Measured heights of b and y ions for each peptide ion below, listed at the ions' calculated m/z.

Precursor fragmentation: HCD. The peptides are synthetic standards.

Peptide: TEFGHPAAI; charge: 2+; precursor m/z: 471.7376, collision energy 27
132.102: 180 y1+; 203.139: 110 y2+; 231.098: 679 b2+; 274.176: 10 y3+; 370.672: 50 b7++; 371.229: 350 y4+; 406.190: 20 b8++; 508.288: 70 y5+; 565.309: 130 y6+; 572.246: 90 b5+;
669.299: 10 b6+; 712.378: 999 y7+; 740.336: 80 b7+; 811.373: 150 b8+; 841.420: 90 y8+

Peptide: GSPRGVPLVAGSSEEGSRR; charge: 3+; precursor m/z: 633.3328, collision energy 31
175.119: 999 y1+; 238.140: 999 y4++; 672.847: 999 y13++; 764.441: 999 b8+; 862.440: 999 b18++

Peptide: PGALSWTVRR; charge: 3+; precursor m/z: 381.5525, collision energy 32
155.081: 100 b2+; 175.119: 240 y1+; 226.119: 60 b3+; 266.172: 10 y4++; 331.220: 10 y2+; 359.211: 40 y5++; 402.727: 150 y6++; 430.288: 20 y3+; 459.269: 130 y7++; 494.788: 150 y8++;
523.299: 999 y9++; 531.336: 50 y4+; 717.415: 40 y5+; 804.448: 70 y6+; 917.532: 10 y7+

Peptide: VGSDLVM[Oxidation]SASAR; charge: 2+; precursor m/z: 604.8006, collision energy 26
157.097: 233 b2+; 175.119: 96 y1+; 244.129: 150 b3+; 246.156: 96 y2+; 333.188: 315 y3+; 359.156: 370 b4+; 369.184: 82 y7++; 404.225: 178 y4+; 425.726: 110 y8++; 472.240: 493 b5+;
483.240: 55 y9++; 491.257: 547 y5+; 526.756: 219 y10++; 555.266: 205 y11++; 571.309: 205 b6+; 638.293: 999 y6+; 718.344: 55 b7+; 737.361: 657 y7+; 850.445: 164 y8+; 876.413: 27 b9+;
965.472: 110 y9+; 1052.504: 82 y10+; 1109.526: 150 y11+

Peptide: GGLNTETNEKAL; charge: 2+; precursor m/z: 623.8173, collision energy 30
115.050: 50 b2+; 132.102: 340 y1+; 203.139: 579 y2+; 228.134: 999 b3+; 331.234: 589 y3+; 342.177: 340 b4+; 443.225: 320 b5+; 453.232: 30 y8++; 460.277: 200 y4+; 510.254: 80 y9++;
522.751: 40 b10++; 558.270: 290 b11++; 566.796: 50 y10++; 572.267: 100 b6+; 574.320: 300 y5+; 673.315: 180 b7+; 675.367: 789 y6+; 804.410: 649 y7+; 905.457: 879 y8+; 916.401: 140 b9+;
1019.500: 709 y9+; 1044.496: 80 b10+; 1115.533: 130 b11+

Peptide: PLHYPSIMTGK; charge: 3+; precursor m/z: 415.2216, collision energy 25
147.113: 170 y1+; 204.134: 250 y2+; 211.144: 30 b2+; 218.615: 110 y4++; 256.137: 100 b4++; 275.157: 30 y5++; 304.663: 60 b5++; 305.182: 529 y3+; 348.203: 509 b3+; 367.199: 729 y7++;
404.721: 20 b7++; 436.222: 999 y4+; 448.731: 70 y8++; 511.266: 549 b4+; 517.260: 60 y9++; 549.307: 370 y5+; 573.802: 100 y10++; 636.339: 500 y6+; 695.351: 360 b6+; 733.391: 400 y7+;
808.435: 160 b7+; 896.455: 60 y8+